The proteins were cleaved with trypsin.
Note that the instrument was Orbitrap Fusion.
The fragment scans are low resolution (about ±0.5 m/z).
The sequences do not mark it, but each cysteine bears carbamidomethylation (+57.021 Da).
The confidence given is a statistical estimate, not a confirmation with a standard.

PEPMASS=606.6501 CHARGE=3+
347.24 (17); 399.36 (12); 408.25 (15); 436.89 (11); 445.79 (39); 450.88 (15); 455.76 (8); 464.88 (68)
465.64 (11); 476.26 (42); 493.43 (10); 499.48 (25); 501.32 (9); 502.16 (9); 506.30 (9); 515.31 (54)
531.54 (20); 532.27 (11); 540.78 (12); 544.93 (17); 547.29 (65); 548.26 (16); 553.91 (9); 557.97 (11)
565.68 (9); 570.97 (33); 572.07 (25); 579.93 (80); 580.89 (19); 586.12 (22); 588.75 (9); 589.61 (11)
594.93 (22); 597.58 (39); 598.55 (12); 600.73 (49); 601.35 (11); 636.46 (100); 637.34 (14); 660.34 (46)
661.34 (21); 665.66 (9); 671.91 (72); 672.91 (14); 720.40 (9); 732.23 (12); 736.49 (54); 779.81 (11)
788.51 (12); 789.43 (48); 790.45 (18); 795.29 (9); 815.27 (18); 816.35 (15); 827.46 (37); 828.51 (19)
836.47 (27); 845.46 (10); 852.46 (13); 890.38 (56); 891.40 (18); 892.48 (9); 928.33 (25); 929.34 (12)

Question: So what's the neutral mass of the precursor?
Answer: Applying (m/z − 1.00728) × 3 yields 1816.928 Da.

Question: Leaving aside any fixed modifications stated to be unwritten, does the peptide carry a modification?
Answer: No, none to report.

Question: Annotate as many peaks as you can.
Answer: 347.24 [y3 +SIK], 476.26 [y4 +E], 547.29 [y5 +A], 660.34 [y6 +L], 789.43 [y7 +E], 890.38 [y8 +T], 445.79 [y8++], 845.46 [y15++], 815.27 [b7], 408.25 [b7++], 928.33 [b8 +I], 464.88 [b8++], 515.31 [b9++ +T], 579.93 [b10++ +E], 636.46 [b11++ +L], 671.91 [b12++ +A], 736.49 [b13++ +E], 779.81 [b14++ +S], 836.47 [b15++ or y15-H2O++], 600.73 [prec-H2O+++], 548.26 [y5 iso1], 661.34 [y6 iso1], 790.45 [y7 iso1], 891.40 [y8 iso1], 929.34 [b8 iso1]

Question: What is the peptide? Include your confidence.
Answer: KHFEDSAITELAESIK
Reliability: 99%

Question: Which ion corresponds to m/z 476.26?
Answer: What appears at m/z 476.26 is y4, namely the last 4 residues (ESIK), charge 1+.

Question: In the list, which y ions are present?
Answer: y3, y4, y5, y6, y7, y8 and y15.

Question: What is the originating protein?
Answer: Nucleoid occlusion protein (B2M23_03140, A0AAC9QS87), residues 26 to 41; number of other genes with the same peptide: 2.